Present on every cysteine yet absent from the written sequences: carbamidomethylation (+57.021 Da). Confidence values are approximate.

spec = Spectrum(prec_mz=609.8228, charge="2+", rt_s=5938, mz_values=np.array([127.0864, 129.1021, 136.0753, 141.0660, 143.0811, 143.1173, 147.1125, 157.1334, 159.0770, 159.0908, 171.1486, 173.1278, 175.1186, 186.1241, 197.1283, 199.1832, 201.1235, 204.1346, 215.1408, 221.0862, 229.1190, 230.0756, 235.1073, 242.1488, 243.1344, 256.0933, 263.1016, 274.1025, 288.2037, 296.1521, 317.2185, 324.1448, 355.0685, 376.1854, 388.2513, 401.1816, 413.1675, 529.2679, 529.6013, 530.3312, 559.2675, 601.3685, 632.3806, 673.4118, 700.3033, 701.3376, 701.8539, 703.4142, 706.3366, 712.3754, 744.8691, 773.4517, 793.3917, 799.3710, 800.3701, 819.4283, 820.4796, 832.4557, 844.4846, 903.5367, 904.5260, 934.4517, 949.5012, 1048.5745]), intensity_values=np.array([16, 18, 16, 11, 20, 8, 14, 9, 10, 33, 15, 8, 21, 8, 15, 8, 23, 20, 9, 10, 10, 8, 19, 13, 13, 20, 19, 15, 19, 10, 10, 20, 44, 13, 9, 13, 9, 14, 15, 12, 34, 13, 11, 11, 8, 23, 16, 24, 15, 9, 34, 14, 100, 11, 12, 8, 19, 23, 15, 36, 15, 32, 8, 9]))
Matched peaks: y1 +K = 147.1125; y2 +G = 204.1346; y3 +I = 317.2185; y4 +A = 388.2513; y6 +LM = 632.3806; y7 +A = 703.4142; y8 +E = 832.4557; b2 +GT = 159.0770; b3 +D = 274.1025; y1-H2O = 129.1021; y2-H2O = 186.1241; b2-H2O = 141.0660; b3-H2O = 256.0933
Proposed peptides: {"GTDLEALMAIGK": "firm"}
Chemical formula: C52H91N13O18S | Precursor error: -1.3 ppm | Backbone bonds with an ion: 9 of 11 | From protein: Neuroblastoma-amplified sequence isoform X1 (Nbas, A0A9J7G9A5) | Organism: Cricetulus griseus | Neutral mass: 1217.631 Da

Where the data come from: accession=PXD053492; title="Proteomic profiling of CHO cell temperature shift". The sample was prepared from Cricetulus griseus. The sample: strain: CHO-K1 (monoclonal antibody producing); material: cells; medium: SFM-II; treatment: temperature shift to 31 °C. The peptides come from proteins digested with trypsin. These are HCD spectra acquired on Orbitrap Eclipse.